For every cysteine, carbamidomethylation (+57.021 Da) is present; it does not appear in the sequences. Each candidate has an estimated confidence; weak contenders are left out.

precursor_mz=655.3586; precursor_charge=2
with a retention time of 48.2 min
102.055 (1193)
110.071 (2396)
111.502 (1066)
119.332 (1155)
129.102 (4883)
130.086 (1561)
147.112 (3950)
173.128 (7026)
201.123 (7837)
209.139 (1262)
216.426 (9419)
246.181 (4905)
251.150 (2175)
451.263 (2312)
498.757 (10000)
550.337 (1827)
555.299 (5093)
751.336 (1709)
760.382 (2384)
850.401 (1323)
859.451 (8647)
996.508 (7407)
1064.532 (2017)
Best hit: TVIHVQEGAEVK
Estimated confidence: 0.99
Modifications: none
Precursor mass error: -0.9 ppm
Bonds covered: 6 of 11
Fragment annotation:
y1: 147.112
y2: 246.181
y7: 760.382
y8: 859.451
y9: 996.508
y9++: 498.757
y10++: 555.299
b2: 201.123
b4: 451.263
b5: 550.337
b10: 1064.532
y1-H2O: 129.102
y1-NH3: 130.086
a2: 173.128
internal-IH: 251.150
immonium E: 102.055
immonium H: 110.071

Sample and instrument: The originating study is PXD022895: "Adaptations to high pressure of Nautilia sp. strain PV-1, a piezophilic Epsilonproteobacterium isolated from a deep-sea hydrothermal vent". Biological source: Nautilia sp. PV-1. Sample details: strain: PV-1; material: cells; genome: NZ_CP026530. Proteolysis: trypsin. Tandem mass spectra were obtained on Q Exactive HF.